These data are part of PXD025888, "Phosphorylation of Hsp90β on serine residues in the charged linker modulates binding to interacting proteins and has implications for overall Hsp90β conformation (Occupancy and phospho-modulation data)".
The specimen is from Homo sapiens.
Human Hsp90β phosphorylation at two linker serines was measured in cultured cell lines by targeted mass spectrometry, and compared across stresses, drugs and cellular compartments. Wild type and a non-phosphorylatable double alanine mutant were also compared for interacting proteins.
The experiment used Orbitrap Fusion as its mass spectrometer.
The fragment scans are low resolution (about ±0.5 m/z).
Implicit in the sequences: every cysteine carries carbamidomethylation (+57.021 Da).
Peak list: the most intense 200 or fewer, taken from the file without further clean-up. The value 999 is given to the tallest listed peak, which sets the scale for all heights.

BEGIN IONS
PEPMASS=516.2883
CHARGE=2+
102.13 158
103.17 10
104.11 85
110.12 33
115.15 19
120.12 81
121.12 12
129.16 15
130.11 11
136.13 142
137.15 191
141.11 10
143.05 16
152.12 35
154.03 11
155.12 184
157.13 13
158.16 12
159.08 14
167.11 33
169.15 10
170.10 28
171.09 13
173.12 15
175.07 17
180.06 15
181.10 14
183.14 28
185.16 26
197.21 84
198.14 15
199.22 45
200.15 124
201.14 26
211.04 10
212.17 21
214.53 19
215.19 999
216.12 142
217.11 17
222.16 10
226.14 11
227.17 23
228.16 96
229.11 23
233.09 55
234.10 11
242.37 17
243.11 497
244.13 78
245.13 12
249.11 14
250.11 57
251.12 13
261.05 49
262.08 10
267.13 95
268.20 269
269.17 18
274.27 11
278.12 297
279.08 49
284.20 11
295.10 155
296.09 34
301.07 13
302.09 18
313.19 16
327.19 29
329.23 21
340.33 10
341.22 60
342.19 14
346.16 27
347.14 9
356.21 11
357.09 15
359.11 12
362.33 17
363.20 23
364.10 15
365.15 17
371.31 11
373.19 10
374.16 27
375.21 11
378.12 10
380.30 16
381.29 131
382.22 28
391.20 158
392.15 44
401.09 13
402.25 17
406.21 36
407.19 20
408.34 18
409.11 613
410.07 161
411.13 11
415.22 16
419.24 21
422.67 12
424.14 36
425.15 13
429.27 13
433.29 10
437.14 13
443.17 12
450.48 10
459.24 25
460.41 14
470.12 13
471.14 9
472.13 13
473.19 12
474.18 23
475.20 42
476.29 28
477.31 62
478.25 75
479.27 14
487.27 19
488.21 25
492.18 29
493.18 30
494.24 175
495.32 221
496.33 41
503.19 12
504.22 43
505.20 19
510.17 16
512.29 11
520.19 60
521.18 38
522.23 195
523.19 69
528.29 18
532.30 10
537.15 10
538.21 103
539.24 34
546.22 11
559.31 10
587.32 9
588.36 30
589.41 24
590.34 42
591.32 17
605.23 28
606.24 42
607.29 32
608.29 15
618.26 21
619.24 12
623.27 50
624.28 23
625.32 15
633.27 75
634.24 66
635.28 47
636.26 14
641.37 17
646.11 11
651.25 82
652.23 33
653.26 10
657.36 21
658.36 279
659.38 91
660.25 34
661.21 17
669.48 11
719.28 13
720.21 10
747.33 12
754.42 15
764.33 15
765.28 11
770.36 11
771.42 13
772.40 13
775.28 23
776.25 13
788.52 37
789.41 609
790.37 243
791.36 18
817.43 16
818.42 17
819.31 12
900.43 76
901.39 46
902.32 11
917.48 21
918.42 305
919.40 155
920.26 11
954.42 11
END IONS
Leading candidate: LEMYNILK(+8)
Confidence: almost certain
Explained intensity: 45%
Bond coverage: 7 of 7
Protein: Threonine--tRNA ligase 1, cytoplasmic (TARS1, P26639)
Protein positions: 58-65
Protein's organism: Homo sapiens
Order not fixed by the main ion series: none
Fragment annotation: 104.11 -> imm M, 136.13 -> imm Y, 137.15 -> y1-H2O, 155.12 -> y1, 215.19 -> a2, 243.11 -> b2, 268.20 -> y2, 346.16 -> a3, 374.16 -> b3, 381.29 -> y3, 382.22 -> y3 isotope, 478.25 -> y4-NH3, 479.27 -> y4-NH3 isotope, 495.32 -> y4, 496.33 -> y4 isotope, 623.27 -> a5, 633.27 -> b5-H2O, 651.25 -> b5, 652.23 -> b5 isotope, 658.36 -> y5, 659.38 -> y5 isotope, 789.41 -> y6, 790.37 -> y6 isotope, 900.43 -> y7-H2O, 918.42 -> y7, 919.40 -> y7 isotope